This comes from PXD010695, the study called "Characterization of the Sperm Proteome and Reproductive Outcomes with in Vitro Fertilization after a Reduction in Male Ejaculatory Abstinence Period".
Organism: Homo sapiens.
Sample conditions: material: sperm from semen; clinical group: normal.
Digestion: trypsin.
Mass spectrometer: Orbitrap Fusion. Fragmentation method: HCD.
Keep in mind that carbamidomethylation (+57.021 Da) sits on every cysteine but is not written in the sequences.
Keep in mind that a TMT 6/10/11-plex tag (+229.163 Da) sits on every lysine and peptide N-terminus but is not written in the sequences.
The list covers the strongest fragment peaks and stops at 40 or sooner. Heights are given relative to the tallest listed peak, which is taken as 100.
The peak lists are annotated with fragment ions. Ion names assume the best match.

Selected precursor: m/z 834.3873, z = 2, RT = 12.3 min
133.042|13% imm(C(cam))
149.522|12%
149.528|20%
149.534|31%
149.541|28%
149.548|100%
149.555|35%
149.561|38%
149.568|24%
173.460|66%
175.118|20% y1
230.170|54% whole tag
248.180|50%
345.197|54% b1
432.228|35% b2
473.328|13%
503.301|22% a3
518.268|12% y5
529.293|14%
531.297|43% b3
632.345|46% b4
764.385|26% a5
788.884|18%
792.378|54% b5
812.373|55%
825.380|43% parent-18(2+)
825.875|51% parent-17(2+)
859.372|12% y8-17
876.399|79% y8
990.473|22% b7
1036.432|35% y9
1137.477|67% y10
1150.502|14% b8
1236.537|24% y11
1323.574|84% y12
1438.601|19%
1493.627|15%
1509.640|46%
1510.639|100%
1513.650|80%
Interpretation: DSVTCPTCQGTGR
P(correct): 99%
Mods: only the fixed ones
Molecular formula: C62[13C]4H111N20[15N]O25S2
Monoisotopic mass: 1666.7606 Da
Precursor mass error: -0.3 ppm
From protein: Transmembrane protein 106B (TMEM106B, Q9NUM4)
Position in protein: 57-69
Species: Homo sapiens
Order not fixed by the main ion series: P6-T7, Q9-G12